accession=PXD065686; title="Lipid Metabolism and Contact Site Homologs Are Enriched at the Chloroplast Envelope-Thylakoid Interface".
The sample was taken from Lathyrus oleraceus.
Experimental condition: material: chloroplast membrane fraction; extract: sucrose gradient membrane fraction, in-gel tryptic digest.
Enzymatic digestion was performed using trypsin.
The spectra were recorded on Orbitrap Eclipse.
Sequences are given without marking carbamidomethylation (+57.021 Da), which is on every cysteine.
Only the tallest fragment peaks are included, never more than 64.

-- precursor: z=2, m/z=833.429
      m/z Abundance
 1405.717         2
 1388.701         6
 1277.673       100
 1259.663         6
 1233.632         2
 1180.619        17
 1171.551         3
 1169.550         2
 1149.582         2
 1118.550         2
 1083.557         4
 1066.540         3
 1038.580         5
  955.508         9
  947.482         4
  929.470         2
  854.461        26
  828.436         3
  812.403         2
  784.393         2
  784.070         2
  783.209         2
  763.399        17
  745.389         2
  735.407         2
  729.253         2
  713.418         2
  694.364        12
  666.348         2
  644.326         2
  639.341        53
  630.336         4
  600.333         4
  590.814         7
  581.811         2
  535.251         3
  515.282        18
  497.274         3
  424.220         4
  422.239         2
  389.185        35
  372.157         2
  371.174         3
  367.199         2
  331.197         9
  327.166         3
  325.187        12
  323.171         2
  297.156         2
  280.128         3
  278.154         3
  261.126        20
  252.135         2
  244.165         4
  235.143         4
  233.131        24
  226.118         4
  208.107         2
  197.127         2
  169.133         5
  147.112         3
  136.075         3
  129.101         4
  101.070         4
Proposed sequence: M(ox)IQPPQTPLEPSPSK
Conf.: 99%
Elemental formula: C73H120N18O24S; Matched intensity: 80%; Bond coverage: 9 of 14; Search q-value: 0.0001; Protein match: CGL160/ATPI domain-containing protein (KIW84_073667, A0A9D4ZZC8); Stretches of unproven order: M1-I2, P5-Q6, P8-L9, P11-S12, P13-S14
Matched peaks:
147.11 → y1
331.20 → y3
515.28 → y5
644.33 → y6
854.46 → y8
955.51 → y9
1180.62 → y11
590.81 → y11^2
1277.67 → y12
639.34 → y12^2
261.13 → b2
389.19 → b3
812.40 → b7
129.10 → y1-H2O
497.27 → y5-H2O
1066.54 → y10-NH3
581.81 → y11-H2O^2
1259.66 → y12-H2O
630.34 → y12-H2O^2
1388.70 → y13-NH3
694.36 → y13-H2O^2
197.13 → b2-CH4SO
325.19 → b3-CH4SO
371.17 → b3-H2O
372.16 → b3-NH3
422.24 → b4-CH4SO
233.13 → a2
226.12 → QP internal
323.17 → QPP internal
327.17 → PQT internal
424.22 → PPQT internal
666.35 → PQTPLE internal
101.07 → Q immonium